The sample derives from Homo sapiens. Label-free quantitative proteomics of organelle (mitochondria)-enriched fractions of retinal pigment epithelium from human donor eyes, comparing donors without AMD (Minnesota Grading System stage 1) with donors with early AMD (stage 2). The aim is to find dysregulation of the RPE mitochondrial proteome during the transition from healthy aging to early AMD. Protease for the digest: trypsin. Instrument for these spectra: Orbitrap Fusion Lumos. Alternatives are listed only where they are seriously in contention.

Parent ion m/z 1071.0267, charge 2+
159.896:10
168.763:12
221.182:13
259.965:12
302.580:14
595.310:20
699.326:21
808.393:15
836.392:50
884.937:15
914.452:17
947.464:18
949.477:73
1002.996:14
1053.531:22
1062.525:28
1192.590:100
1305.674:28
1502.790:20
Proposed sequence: VVDQEQHLPEKQDTFAEK, fairly high
Formula: C93H145N25O33
Intensity explained: 70%
Backbone bonds with an ion: 5 of 17
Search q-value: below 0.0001
Protein: Intermembrane lipid transfer protein VPS13A (VPS13A, Q96RL7)
Protein positions: 125-142
Taxon: Homo sapiens
Measured neutral mass: 2140.039 Da
Order taken from the database: V1-D3, Q4-Q6, P9-D13, T14-K18
Peak annotations: y5 = 595.310, y10 = 1192.590, y11 +L = 1305.674, y15^2+ = 914.452, b6 = 699.326, b7 +H = 836.392, b8 +L = 949.477, a7 = 808.393, prec-17^2+ = 1062.525